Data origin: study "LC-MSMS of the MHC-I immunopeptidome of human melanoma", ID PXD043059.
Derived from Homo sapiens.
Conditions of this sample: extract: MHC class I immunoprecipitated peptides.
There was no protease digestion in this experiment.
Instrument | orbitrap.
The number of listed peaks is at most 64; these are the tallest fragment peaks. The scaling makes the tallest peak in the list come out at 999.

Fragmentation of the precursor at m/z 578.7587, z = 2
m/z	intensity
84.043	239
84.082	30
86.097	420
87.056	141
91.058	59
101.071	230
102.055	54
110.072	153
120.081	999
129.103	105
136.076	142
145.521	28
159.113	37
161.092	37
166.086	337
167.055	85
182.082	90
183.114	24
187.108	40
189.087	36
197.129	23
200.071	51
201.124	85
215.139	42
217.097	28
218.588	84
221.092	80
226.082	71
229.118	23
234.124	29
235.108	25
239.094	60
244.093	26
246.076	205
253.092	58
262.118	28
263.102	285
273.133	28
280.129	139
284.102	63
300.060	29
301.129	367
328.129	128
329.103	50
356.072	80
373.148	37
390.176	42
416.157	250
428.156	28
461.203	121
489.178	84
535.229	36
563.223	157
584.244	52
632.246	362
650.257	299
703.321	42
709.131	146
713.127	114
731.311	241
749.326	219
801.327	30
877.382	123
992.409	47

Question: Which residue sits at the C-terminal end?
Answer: Phenylalanine [F].

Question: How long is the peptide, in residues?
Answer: 9 amino acid residues.

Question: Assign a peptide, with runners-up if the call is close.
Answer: YHDFSVQNF
Reliability: secure

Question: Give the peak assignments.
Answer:
mz,ion
166.09,y1
280.13,y2
301.13,b2
416.16,b3
563.22,b4
650.26,b5
749.33,b6
877.38,b7
262.12,y2-H2O
263.10,y2-NH3
390.18,y3-H2O
632.25,b5-H2O
731.31,b6-H2O
273.13,a2
535.23,a4
159.11,int(SV-CO)
187.11,int(SV)
217.10,int(FS-H2O)
235.11,int(FS)
253.09,int(HD)
84.04,imm Q-NH3
87.06,imm N
101.07,imm Q
110.07,imm H
120.08,imm F
136.08,imm Y